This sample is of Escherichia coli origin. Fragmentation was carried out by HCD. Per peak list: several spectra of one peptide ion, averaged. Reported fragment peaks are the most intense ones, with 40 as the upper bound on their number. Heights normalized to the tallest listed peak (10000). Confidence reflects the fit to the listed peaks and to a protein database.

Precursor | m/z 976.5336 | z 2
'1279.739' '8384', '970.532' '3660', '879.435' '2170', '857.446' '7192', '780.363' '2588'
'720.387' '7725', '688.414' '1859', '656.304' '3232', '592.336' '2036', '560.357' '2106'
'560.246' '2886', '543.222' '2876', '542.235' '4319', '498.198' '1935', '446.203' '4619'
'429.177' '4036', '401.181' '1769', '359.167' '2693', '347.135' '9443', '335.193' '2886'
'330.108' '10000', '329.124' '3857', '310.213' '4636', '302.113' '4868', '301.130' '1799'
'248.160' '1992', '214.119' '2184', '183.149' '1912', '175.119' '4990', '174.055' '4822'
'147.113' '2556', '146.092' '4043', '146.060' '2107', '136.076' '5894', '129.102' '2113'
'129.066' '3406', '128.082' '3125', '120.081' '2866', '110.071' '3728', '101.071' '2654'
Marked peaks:
b2-NH3+ 330.108
b2+ 347.135
y13+ 1279.739
y8+ 720.387
y9+ 857.446
internal PLV 310.213
b3+ 446.203
b4-H2O+ 542.235
b3-NH3+ 429.177
b2-H2O+ 329.124
immonium H 110.071
y10+ 970.532
internal GA 129.066
b5-NH3+ 656.304
y3+ 335.193
b4+ 560.246
b4-NH3+ 543.222
a1+ 101.071
y1+ 147.113
internal VN 214.119
y1-H2O+ 129.102
internal PLVLH 560.357
y6+ 592.336
y2+ 248.160
Ranked matches:
1. QW[+31.9898]VNLPLVLHGASGLSTK, probability 0.99
Molecular formula: C88H142N24O26; Monoisotopic mass: 1951.0527 Da; Organism: Escherichia coli; Residues the ladder does not order: Q1-W2, P6-V8, G11-A12, S13-L15